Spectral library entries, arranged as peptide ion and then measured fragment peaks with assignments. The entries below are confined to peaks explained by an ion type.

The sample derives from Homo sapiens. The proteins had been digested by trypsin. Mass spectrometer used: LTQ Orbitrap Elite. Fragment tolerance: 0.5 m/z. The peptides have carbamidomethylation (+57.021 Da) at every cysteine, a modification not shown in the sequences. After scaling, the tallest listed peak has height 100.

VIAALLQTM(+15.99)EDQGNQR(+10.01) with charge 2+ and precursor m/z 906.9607
• 313.12 <9> (y2)
• 355.09 <15> (b4)
• 427.18 <11> (y3)
• 468.20 <38> (b5)
• 484.15 <47> (y4)
• 485.20 <9> (y4 13C)
• 581.34 <37> (b6)
• 582.34 <11> (b6 13C)
• 595.26 <10> (y5-NH3)
• 612.26 <32> (y5)
• 613.38 <8> (y5 13C)
• 709.33 <25> (b7)
• 720.88 <8> (y12-H2O++)
• 727.27 <34> (y6)
• 728.26 <8> (y6 13C)
• 729.94 <12> (y12++)
• 765.51 <16> (y13++)
• 810.52 <19> (b8)
• 856.38 <36> (y7)
• 957.60 <15> (b9)
• 958.41 <9> (b9 13C)
• 1003.38 <44> (y8)
• 1004.45 <24> (y8 13C)
• 1086.53 <46> (b10)
• 1087.54 <30> (b10 13C)
• 1104.42 <100> (y9)
• 1105.45 <41> (y9 13C)
• 1201.61 <32> (b11)
• 1202.58 <12> (b11 13C)
• 1214.45 <20> (y10-H2O)
• 1215.44 <34> (y10-NH3)
• 1216.44 <24> (y10-NH3 13C)
• 1232.54 <66> (y10)
• 1233.51 <31> (y10 13C)
• 1327.56 <12> (y11-H2O)
• 1328.56 <12> (y11-NH3)
• 1329.55 <38> (b12)
• 1330.54 <30> (b12 13C)
• 1345.56 <36> (y11)
• 1346.63 <20> (y11 13C)
• 1386.66 <9> (b13)
• 1458.54 <11> (y12)
• 1500.65 <10> (b14)
• 1628.80 <11> (b15)
Match probability: 0.99

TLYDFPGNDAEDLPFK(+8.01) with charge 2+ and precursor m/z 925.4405
• 399.19 <9> (y3)
• 512.31 <7> (y4)
• 605.82 <10> (y11++)
• 612.37 <7> (a5)
• 622.34 <8> (b5-H2O)
• 640.29 <11> (b5)
• 679.34 <12> (y12++)
• 737.30 <9> (b6 or y13++)
• 818.60 <28> (y14++)
• 827.50 <6> (y7)
• 1113.63 <10> (y10)
• 1114.57 <6> (y10 13C)
• 1210.69 <100> (y11)
• 1211.64 <36> (y11 13C)
• 1338.59 <5> (b12)
• 1357.72 <12> (y12)
• 1451.67 <13> (b13)
• 1452.64 <7> (b13 13C)
• 1472.76 <9> (y13)
• 1473.69 <5> (y13 13C)
Match probability: 0.99

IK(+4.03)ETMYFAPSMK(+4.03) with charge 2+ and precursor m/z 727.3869
• 246.11 <12> (b2)
• 375.20 <15> (b3)
• 415.18 <11> (y7-H2O++)
• 448.20 <11> (y4-H2O or a4)
• 466.22 <53> (y4)
• 467.19 <14> (y4 13C)
• 537.31 <36> (y5)
• 538.29 <13> (y5 13C)
• 607.48 <19> (b5)
• 670.79 <63> (y11++)
• 684.39 <38> (y6)
• 718.47 <77> (p-H2O++)
• 770.34 <19> (b6)
• 771.46 <8> (b6 13C)
• 847.46 <59> (y7)
• 848.44 <31> (y7 13C)
• 917.50 <21> (b7)
• 918.43 <15> (b7 13C)
• 978.58 <31> (y8)
• 979.53 <13> (y8 13C)
• 988.47 <51> (b8)
• 989.48 <31> (b8 13C)
• 1079.50 <54> (y9)
• 1080.55 <22> (y9 13C)
• 1190.66 <11> (y10-H2O)
• 1208.60 <100> (y10)
• 1209.56 <74> (y10 13C)
Match probability: 0.99

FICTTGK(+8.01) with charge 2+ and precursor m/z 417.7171
• 233.06 <54> (a2)
• 261.08 <26> (b2)
• 408.99 <49> (p-H2O++)
• 556.18 <3> (y5-H2O)
• 574.24 <100> (y5)
• 575.21 <17> (y5 13C)
• 687.34 <5> (y6)
• 688.38 <2> (y6 13C)
Match probability: 0.85